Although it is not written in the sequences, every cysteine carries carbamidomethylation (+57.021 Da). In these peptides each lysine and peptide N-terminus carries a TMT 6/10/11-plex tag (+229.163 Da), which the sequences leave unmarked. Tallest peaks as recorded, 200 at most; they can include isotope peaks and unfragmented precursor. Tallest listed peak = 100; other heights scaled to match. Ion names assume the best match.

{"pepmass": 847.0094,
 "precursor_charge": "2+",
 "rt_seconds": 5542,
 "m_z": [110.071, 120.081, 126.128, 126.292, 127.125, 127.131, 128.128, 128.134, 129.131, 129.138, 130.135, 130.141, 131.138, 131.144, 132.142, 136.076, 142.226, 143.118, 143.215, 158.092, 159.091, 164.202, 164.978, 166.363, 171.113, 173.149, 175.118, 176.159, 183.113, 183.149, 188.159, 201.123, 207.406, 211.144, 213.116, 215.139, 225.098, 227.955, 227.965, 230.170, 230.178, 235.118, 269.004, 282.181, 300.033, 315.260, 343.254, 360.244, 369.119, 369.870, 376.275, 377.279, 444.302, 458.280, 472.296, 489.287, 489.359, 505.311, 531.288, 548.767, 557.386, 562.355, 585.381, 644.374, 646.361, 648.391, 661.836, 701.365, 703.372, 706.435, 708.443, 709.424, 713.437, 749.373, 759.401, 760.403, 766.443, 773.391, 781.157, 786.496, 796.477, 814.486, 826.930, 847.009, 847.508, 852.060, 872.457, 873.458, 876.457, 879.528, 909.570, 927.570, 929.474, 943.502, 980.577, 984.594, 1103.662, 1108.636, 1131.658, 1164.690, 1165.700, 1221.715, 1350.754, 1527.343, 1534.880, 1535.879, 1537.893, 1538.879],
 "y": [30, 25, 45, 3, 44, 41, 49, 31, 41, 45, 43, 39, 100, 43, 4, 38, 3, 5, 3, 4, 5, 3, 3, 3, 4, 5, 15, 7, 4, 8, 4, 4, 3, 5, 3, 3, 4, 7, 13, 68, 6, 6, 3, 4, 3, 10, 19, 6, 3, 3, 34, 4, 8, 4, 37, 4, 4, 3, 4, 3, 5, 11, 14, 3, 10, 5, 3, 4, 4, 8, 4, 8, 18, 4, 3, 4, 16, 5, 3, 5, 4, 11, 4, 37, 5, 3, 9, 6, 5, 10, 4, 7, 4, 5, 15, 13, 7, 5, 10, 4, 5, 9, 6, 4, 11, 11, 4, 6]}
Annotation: [(120.08, "F immonium"), (126.13, "reporter ion"), (127.13, "reporter ion"), (127.13, "reporter ion"), (128.13, "reporter ion"), (128.13, "reporter ion"), (129.13, "reporter ion"), (129.14, "reporter ion"), (130.14, "reporter ion"), (130.14, "reporter ion"), (131.14, "reporter ion"), (131.14, "reporter ion"), (132.14, "reporter ion iso1"), (143.12, "internal-LG-28"), (159.09, "W immonium"), (171.11, "internal-LG"), (215.14, "internal-TL"), (230.17, "whole tag"), (315.26, "a1"), (343.25, "b1"), (376.28, "y1"), (377.28, "y1 iso1"), (444.30, "a2"), (472.30, "b2"), (557.39, "a3"), (562.36, "y2"), (585.38, "b3"), (709.42, "y3"), (713.44, "b4"), (766.44, "y4"), (786.50, "a5"), (796.48, "b5-18"), (814.49, "b5"), (847.01, "prec^2"), (847.51, "prec^2 iso1"), (879.53, "y5"), (909.57, "b6-18"), (927.57, "b6"), (980.58, "y6"), (984.59, "b7"), (1103.66, "a8"), (1108.64, "y7"), (1131.66, "b8"), (1221.72, "y8"), (1350.75, "y9")]
Match: LELQTLGFWK - secure, 99%
Modified residues: only the fixed ones; Molecular formula: C76[13C]8H131N15[15N]2O19; Error: +1.5 ppm; Explained intensity: 72%; Cleavages seen: 9 of 9; Order not fixed by the main ion series: none

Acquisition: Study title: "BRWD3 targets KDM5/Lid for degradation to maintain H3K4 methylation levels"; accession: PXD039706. Material from Drosophila melanogaster was analysed. The sample: material: embryos; time: 18-24 h after egg laying; extract: anti-HA immunoprecipitation; mixed conditions: BRWD3-HA IP and Oregon-R control IP, 3 replicates each. The peptides result from digestion with trypsin. Fragmentation was carried out by HCD, with Orbitrap Fusion as the instrument.